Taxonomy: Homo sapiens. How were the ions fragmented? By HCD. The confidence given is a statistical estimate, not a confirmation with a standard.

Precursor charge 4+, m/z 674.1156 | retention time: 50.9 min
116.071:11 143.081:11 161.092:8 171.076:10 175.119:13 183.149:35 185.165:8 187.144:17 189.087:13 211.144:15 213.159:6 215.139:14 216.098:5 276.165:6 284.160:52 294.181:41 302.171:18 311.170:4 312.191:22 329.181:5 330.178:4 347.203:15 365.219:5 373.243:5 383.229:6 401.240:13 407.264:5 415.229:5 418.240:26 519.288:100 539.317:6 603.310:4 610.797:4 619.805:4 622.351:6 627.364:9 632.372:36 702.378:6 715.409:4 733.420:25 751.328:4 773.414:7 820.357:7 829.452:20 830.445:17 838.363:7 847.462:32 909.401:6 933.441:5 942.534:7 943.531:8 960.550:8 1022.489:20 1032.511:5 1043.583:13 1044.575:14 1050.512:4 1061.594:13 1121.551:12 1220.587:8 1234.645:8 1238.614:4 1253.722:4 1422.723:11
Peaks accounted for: 175.119 y1, 276.165 y2, 347.203 y3, 418.240 y4, 519.288 y5, 632.372 y6, 733.420 y7, 847.462 y8, 960.550 y9, 1061.594 y10, 829.452 y16²⁺, 189.087 b2, 302.171 b3, 401.240 b4, 619.805 b12²⁺, 1422.723 b14, 330.178 y3-NH3, 715.409 y7-H2O, 415.229 y8-H2O²⁺, 942.534 y9-H2O, 1043.583 y10-H2O, 1044.575 y10-NH3, 1253.722 y12-H2O, 627.364 y12-H2O²⁺, 171.076 b2-H2O, 284.160 b3-H2O, 383.229 b4-H2O, 1220.587 b12-H2O, 610.797 b12-H2O²⁺, 161.092 a2, 373.243 a4, 143.081 internal-AA, 183.149 internal-PI-CO, 185.165 internal-LV-CO, 187.144 internal-TL-CO, 211.144 internal-PI, 213.159 internal-LV, 215.139 internal-TL, 216.098 internal-NT, 294.181 internal-PIT-H2O, 311.170 internal-TLN-H2O, 312.191 internal-PIT, 329.181 internal-TLN, 539.317 internal-PITLN, 943.531 y9-H2O M+1
Ranking: {"STLVIAEHANDSLAPITLNTITAATR": "very high, 99%"}
PTMs: none | Chemical formula: C116H197N33O40 | Calculated monoisotopic mass: 2692.4396 Da | Precursor mass error: -2.3 ppm | Matched intensity: 83% | Bond coverage: 16 of 25 | Stretches of unproven order: S1-T2, I5-N10, D11-S12, L13-A14, P15-I16